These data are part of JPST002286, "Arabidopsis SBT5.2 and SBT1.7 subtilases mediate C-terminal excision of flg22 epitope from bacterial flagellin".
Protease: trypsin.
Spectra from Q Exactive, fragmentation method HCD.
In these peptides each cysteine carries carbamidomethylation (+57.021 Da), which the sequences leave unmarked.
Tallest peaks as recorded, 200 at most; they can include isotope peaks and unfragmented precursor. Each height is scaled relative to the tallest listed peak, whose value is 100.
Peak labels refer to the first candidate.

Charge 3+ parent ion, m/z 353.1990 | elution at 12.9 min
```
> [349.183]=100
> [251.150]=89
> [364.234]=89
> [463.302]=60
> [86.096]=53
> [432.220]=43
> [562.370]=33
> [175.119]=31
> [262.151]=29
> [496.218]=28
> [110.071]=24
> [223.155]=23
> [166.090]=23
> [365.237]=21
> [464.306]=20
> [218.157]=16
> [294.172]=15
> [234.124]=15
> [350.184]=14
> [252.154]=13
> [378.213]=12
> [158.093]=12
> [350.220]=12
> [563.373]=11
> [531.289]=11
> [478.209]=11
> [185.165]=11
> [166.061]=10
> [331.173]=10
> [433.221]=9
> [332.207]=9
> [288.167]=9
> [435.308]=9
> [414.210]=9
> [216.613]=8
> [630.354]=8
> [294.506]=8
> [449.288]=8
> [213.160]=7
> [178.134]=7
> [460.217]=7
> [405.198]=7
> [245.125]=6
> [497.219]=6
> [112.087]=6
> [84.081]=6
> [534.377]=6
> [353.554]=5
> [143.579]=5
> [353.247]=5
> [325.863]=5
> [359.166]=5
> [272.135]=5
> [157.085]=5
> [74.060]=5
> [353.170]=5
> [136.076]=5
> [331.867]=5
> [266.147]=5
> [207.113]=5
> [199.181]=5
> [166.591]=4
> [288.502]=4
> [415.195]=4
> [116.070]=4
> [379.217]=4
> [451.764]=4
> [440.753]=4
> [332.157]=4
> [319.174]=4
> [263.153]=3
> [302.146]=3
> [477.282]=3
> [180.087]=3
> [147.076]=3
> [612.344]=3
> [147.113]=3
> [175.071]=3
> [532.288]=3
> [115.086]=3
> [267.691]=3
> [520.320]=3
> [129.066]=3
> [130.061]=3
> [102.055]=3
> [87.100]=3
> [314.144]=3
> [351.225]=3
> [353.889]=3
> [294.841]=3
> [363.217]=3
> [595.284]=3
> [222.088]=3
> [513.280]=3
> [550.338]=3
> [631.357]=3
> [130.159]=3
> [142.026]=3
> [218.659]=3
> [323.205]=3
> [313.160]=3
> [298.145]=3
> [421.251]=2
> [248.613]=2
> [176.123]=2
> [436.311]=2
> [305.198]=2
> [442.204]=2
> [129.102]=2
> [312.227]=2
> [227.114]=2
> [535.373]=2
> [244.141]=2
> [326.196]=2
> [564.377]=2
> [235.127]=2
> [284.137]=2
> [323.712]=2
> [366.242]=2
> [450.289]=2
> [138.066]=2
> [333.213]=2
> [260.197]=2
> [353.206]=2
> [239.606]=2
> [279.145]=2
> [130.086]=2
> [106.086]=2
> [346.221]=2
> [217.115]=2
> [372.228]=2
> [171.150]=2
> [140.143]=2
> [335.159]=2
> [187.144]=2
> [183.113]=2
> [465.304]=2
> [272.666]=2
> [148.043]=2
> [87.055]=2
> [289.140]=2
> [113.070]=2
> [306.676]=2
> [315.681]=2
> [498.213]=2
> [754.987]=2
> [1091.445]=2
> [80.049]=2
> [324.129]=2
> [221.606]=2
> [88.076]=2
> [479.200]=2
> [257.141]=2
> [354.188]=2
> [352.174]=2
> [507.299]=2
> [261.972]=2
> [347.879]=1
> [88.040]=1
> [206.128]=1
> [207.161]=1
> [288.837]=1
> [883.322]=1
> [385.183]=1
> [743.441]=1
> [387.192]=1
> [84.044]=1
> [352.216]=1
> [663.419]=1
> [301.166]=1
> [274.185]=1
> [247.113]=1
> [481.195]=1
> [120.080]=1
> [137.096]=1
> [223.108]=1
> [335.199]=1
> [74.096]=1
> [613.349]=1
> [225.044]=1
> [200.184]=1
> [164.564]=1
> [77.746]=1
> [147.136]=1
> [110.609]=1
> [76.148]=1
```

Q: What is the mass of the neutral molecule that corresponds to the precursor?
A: 1056.575 Da, i.e. (m/z − 1.00728) × 3.

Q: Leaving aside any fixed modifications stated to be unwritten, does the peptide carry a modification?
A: Yes, it carries oxidation on M6.

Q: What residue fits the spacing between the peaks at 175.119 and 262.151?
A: For a gap of 87.032, the match is serine (S), with residue mass 87.032.

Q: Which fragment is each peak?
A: 86.096: Imm-L/I, 87.100: Imm-L/I iso1, 110.071: Imm-H, 112.087: Imm-R-NH3, 147.076: SS-CO internal, 158.093: y1-NH3, 166.090: y3-H2O^2+, 166.591: y3-H2O^2+ iso1, 175.071: SS internal, 175.119: y1, 176.123: y1 iso1, 185.165: IV-CO internal, 213.160: IV internal, 216.613: y4-CH4SO^2+, 217.115: y4-CH4SO^2+ iso1, 223.155: a2, 239.606: y4-H2O^2+, 244.141: y2-H2O, 245.125: y2-NH3, 247.113: VM(+15.99) internal, 248.613: y4^2+, 251.150: b2, 252.154: b2 iso1, 262.151: y2, 263.153: y2 iso1, 266.147: y5-CH4SO^2+, 289.140: y5-H2O^2+, 298.145: y5^2+, 312.227: IVV internal, 331.173: y3-H2O, 331.867: precursor-CH4SO^3+, 332.157: y3-NH3, 346.221: b3-H2O, 349.183: y3, 350.184: y3 iso1, 350.220: HIV internal, 351.225: HIV internal iso1, 364.234: b3, 365.237: b3 iso1, 366.242: b3 iso2, 432.220: y4-CH4SO, 433.221: y4-CH4SO iso1, 435.308: a4, 436.311: a4 iso1, 449.288: HIVV internal, 450.289: HIVV internal iso1, 463.302: b4, 464.306: b4 iso1, 465.304: b4 iso2, 478.209: y4-H2O, 496.218: y4, 497.219: y4 iso1, 531.289: y5-CH4SO, 532.288: y5-CH4SO iso1, 534.377: a5, 562.370: b5, 563.373: b5 iso1, 564.377: b5 iso2, 595.284: y5, 630.354: y6-CH4SO, 631.357: y6-CH4SO iso1, 743.441: y7-CH4SO

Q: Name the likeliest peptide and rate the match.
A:
  LHIVVM(+15.99)SSR | 99%